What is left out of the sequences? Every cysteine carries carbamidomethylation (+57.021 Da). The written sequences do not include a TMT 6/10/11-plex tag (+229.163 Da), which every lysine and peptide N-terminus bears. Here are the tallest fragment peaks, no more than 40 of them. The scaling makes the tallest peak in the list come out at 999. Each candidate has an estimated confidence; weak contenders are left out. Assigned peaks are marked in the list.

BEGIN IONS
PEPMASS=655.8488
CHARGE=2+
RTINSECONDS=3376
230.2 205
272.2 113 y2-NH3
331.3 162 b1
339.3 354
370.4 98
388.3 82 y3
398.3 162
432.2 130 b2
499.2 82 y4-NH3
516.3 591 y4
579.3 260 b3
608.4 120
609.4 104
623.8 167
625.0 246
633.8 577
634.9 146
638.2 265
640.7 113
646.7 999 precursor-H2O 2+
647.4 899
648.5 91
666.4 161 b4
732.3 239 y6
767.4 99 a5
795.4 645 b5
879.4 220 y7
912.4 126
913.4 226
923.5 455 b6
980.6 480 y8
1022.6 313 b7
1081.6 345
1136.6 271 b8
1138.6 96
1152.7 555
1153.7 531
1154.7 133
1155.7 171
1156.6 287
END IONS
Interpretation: TTFSEQVNR
Estimated confidence: 99%
PTMs: only the fixed ones | Formula: C53[13C]4H92N15[15N]O19 | Calculated monoisotopic mass: 1309.6829 Da | Precursor mass error: +0.1 ppm | Bonds covered: 8 of 8 | Protein's organism: Paratrimastix pyriformis | Observed mass: 1309.683 Da | Order not shown by the fragments: none

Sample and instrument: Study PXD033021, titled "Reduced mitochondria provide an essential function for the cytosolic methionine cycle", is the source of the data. The sample comes from Paratrimastix pyriformis. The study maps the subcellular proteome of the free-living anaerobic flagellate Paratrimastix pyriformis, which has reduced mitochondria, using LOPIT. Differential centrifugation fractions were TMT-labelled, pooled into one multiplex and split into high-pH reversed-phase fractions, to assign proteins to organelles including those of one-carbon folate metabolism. Digestion was done with trypsin. Fragmentation: CID; instrument: Orbitrap Fusion. Low-resolution MS/MS; allow 0.5 m/z on fragment masses.